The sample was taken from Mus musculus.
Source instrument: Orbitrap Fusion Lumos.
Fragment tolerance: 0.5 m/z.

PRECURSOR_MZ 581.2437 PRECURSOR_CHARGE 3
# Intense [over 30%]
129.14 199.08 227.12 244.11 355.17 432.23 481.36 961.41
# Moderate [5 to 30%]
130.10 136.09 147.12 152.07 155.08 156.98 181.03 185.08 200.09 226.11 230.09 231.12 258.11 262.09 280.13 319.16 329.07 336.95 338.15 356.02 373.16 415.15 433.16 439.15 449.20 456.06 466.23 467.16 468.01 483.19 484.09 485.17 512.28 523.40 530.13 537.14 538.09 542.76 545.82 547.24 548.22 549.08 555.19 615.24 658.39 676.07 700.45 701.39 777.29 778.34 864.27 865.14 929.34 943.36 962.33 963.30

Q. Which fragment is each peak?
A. 129.14 (y1-H2O), 961.41 (y9), 227.12 (b2-H3PO4 or b3^2), 481.36 (y9^2), 355.17 (b3-H3PO4), 432.23 (y4), 244.11 (y2-H2O), 962.33 (y9 iso1), 484.09 (b4-H3PO4), 147.12 (y1), 864.27 (y8), 319.16 (y3), 777.29 (y7), 547.24 (y5), 262.09 (y2), 865.14 (y8 iso1), 356.02 (b3-H3PO4 iso1), 485.17 (b4-H3PO4 iso1), 778.34 (y7 iso1), 433.16 (y4 iso1), 483.19 (b8^2), 555.19 (b5-H3PO4), 415.15 (y4-NH3), 658.39 (y6-H2O)

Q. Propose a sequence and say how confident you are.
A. (ac)-S(ph)DQEAKPSTEDLGDK
ID confidence: near certain
Other possibilities: none in contention

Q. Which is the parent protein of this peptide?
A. Small ubiquitin-related modifier 1 (Sumo1, P63166), residues 2 to 16.

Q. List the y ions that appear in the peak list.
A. y1, y2, y3, y4, y5, y7, y8 and y9.